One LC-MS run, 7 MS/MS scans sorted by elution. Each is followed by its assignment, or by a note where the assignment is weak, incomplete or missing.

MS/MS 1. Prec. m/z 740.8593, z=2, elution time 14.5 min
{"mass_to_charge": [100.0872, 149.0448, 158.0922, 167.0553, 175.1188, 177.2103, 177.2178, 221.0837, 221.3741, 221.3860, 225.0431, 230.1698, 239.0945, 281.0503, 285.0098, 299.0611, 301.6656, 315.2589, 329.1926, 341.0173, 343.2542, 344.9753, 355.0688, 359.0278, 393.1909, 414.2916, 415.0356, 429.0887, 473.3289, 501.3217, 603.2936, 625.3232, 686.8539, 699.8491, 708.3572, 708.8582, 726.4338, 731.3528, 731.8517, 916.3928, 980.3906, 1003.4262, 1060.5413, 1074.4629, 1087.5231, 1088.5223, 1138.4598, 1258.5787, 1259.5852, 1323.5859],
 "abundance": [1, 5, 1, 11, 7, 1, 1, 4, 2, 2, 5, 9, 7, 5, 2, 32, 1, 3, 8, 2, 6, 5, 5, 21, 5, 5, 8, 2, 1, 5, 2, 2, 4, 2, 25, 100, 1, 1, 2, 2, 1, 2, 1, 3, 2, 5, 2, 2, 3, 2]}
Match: (tmt)-LASPQSC(cam)DAM(ox)R
Est. probability: 0.90
Not ruled out: none in contention
Peak labels: 708.8582 = precursor-CH4SO++, 230.1698 = tag ion, 329.1926 = y3-CH4SO+, 175.1188 = y1+, 343.2542 = b1+, 1088.5223 = b8+, 414.2916 = b2+, 393.1909 = y3+, 501.3217 = b3+, 1074.4629 = y10-CH4SO+, 315.2589 = a1+, 731.8517 = precursor-H2O++, 916.3928 = y8-CH4SO+, 1003.4262 = y9-CH4SO+, 1138.4598 = y10+, 980.3906 = y8+, 726.4338 = b5+, 158.0922 = y1-NH3+, 473.3289 = a3+

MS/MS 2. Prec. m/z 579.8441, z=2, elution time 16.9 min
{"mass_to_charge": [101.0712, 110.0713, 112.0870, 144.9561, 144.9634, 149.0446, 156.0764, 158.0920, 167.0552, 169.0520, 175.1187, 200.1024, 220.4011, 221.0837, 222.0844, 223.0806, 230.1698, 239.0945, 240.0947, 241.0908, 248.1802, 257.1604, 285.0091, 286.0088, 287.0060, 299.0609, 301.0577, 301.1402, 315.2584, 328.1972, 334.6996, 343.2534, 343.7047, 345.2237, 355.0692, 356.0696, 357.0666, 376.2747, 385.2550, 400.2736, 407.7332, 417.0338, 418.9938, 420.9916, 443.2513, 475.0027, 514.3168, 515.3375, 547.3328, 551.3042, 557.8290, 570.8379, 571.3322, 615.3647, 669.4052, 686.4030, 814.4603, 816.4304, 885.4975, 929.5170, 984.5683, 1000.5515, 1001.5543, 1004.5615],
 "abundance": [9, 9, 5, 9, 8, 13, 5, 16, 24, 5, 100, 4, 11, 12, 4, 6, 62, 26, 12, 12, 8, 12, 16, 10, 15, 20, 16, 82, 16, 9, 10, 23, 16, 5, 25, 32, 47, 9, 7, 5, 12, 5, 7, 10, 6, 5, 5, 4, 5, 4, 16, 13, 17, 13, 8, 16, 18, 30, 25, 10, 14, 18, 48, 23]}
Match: (tmt)-LGNTAQAVR
Est. probability: 0.99
Not ruled out: none in contention
Peak labels: 175.1187 = y1+, 230.1698 = tag ion, 816.4304 = y8+, 885.4975 = b7+, 343.2534 = b1+, 814.4603 = b6+, 571.3322 = precursor-NH3++, 158.0920 = y1-NH3+, 315.2584 = a1+, 686.4030 = b5+, 984.5683 = b8+, 570.8379 = precursor-H2O++, 615.3647 = b4+, 257.1604 = y2-NH3+, 328.1972 = y3-NH3+, 101.0712 = imm Q, 514.3168 = b3+, 112.0870 = imm R-NH3, 400.2736 = b2+, 345.2237 = y3+

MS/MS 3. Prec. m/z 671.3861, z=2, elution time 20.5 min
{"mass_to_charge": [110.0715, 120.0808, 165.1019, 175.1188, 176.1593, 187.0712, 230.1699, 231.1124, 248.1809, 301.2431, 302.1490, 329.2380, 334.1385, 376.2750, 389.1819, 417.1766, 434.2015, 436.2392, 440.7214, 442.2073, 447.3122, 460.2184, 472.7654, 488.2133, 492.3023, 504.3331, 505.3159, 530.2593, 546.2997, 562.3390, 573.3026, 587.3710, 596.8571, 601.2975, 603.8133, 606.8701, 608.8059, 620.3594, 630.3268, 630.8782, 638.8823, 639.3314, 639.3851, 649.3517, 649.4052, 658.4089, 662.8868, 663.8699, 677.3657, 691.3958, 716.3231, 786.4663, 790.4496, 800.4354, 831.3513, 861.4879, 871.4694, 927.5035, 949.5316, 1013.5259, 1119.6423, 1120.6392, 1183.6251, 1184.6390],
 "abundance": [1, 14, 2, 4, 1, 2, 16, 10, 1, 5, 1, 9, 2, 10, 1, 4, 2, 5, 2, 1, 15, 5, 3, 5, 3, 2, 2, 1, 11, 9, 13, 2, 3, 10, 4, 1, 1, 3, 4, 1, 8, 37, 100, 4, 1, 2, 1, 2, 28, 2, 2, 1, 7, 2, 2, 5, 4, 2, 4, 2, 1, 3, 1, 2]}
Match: (tmt)-VYQAM(ox)QK(tmt)
Est. probability: 0.90
Not ruled out: none in contention
Peak labels: 639.3851 = precursor-CH4SO++, 230.1699 = tag ion, 376.2750 = y1+, 329.2380 = b1+, 301.2431 = a1+, 949.5316 = y6-CH4SO+, 620.3594 = b3+, 492.3023 = b2+, 587.3710 = y3-CH4SO+, 658.4089 = y4-CH4SO+, 1013.5259 = y6+, 691.3958 = b4+, 504.3331 = y2+, 786.4663 = y5-CH4SO+

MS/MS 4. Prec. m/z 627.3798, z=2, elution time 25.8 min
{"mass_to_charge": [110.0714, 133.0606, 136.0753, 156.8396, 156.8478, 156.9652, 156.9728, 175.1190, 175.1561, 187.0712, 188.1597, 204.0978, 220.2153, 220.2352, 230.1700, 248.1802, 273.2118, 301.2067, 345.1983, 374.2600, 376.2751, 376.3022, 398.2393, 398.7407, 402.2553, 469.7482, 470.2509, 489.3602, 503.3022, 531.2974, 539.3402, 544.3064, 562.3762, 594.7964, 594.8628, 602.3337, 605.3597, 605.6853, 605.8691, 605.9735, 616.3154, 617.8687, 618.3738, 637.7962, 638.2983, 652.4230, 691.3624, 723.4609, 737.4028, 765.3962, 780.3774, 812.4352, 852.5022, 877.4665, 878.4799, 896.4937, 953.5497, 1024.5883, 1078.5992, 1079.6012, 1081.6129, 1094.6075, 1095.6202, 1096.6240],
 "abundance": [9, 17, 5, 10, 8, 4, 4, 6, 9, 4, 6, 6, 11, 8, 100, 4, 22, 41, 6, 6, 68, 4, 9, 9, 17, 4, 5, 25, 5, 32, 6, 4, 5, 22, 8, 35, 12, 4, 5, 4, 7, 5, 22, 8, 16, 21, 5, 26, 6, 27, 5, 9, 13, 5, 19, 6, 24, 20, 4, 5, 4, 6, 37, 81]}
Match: (tmt)-ATEAYLK(tmt)
Est. probability: 0.99
Not ruled out: none in contention
Peak labels: 230.1700 = tag ion, 376.2751 = y1+, 301.2067 = b1+, 602.3337 = b4+, 531.2974 = b3+, 765.3962 = b5+, 723.4609 = y4+, 489.3602 = y2+, 953.5497 = y6+, 273.2118 = a1+, 618.3738 = precursor-H2O++, 652.4230 = y3+, 878.4799 = b6+, 402.2553 = b2+, 852.5022 = y5+, 737.4028 = a5+, 374.2600 = a2+, 136.0753 = imm Y, 503.3022 = a3+

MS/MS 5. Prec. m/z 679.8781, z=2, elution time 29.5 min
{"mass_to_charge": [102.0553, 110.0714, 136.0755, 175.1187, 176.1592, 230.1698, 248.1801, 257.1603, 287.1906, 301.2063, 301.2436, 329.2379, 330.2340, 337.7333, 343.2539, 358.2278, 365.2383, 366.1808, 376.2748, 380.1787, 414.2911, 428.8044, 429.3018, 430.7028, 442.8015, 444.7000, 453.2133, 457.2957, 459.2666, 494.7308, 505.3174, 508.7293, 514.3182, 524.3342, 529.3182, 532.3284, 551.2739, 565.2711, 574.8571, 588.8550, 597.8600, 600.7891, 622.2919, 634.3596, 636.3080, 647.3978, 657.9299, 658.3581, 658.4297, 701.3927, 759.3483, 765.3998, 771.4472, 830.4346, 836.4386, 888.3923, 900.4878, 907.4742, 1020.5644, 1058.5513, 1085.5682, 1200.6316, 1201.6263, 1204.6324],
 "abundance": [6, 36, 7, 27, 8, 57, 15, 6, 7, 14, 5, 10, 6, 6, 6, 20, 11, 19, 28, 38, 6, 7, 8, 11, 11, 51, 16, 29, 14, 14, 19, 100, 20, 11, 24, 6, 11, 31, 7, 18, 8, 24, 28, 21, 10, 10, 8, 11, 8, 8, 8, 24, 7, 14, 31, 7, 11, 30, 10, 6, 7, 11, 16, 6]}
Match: (tmt)-ALEVDVDNVR
Est. probability: 0.80
Not ruled out: (tmt)-ALEDVVDNVR 0.10
The order of two neighbouring residues is in doubt.
Peak labels under the best match: 230.1698 = tag ion, 175.1187 = y1+, 301.2063 = b1+, 1085.5682 = b8+, 102.0553 = imm E, 414.2911 = b2+, 257.1603 = y2-NH3+, 1058.5513 = y9+

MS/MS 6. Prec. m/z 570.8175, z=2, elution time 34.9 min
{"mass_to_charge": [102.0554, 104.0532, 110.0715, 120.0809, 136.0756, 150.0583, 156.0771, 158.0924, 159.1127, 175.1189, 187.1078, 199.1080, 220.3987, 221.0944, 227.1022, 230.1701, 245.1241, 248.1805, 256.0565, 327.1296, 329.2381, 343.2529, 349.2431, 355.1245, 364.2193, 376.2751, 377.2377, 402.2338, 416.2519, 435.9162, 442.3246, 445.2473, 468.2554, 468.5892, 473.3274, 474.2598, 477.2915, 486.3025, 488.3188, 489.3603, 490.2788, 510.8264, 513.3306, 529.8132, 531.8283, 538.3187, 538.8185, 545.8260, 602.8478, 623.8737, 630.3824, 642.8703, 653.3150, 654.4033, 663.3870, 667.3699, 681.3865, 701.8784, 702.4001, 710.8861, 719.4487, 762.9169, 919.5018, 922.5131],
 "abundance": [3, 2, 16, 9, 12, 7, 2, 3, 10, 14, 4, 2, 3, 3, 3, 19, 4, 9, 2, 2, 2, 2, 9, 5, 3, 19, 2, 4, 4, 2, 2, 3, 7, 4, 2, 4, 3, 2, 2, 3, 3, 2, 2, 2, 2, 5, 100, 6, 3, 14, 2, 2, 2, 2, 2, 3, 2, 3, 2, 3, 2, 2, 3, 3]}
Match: (tmt)-FM(ox)ELISR
Est. probability: 0.90
Not ruled out: none in contention
Peak labels: 538.8185 = precursor-CH4SO++, 230.1701 = tag ion, 175.1189 = y1+, 120.0809 = imm F, 349.2431 = a1+, 245.1241 = y2-NH3+, 158.0924 = y1-NH3+, 102.0554 = imm E, 488.3188 = y4+, 702.4001 = b4-CH4SO+, 104.0532 = imm M, 377.2377 = b1+, 653.3150 = b3+

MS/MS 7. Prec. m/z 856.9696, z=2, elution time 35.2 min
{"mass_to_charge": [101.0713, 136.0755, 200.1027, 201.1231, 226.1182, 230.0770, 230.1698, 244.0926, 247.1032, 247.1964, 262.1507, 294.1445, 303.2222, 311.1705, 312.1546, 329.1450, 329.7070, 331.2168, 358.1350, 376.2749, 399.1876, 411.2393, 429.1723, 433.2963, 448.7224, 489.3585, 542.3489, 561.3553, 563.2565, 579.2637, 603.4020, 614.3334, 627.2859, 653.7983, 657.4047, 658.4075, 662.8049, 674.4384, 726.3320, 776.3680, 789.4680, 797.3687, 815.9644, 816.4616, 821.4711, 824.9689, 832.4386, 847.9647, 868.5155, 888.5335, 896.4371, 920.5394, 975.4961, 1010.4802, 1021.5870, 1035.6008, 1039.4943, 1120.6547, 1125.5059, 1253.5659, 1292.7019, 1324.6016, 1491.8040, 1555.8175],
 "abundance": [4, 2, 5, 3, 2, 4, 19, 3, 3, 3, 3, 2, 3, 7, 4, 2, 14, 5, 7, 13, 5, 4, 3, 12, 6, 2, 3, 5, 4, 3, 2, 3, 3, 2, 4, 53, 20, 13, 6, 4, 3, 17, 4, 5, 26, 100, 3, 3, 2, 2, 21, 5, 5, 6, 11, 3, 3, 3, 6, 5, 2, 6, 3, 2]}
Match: (tmt)-TM(ox)AEFVDANLK(tmt)
Est. probability: 0.90
Not ruled out: none in contention
Peak labels: 824.9689 = precursor-CH4SO++, 230.1698 = tag ion, 674.4384 = y4+, 376.2749 = y1+, 331.2168 = b1+, 975.4961 = b7-CH4SO+, 789.4680 = y5+, 614.3334 = b4-CH4SO+, 303.2222 = a1+, 1039.4943 = b7+, 1035.6008 = y7+, 847.9647 = precursor-H2O++, 489.3585 = y2+, 888.5335 = y6+, 603.4020 = y3+

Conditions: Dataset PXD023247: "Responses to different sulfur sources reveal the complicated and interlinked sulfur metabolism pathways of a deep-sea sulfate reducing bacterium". Organism(s): Oceanidesulfovibrio marinus. Cells lysed by sonication in 8 M urea; reduced, alkylated, trypsin digested; TMT labelled, pooled; high-pH reverse-phase fractionation; nanoLC-MS/MS on Q Exactive Plus, NSI positive mode, data-dependent acquisition. Recorded for this sample: run type: fraction series; strain: CS1; material: cells. Digest: trypsin. Recorded with HCD fragmentation (instrument: Q Exactive Plus).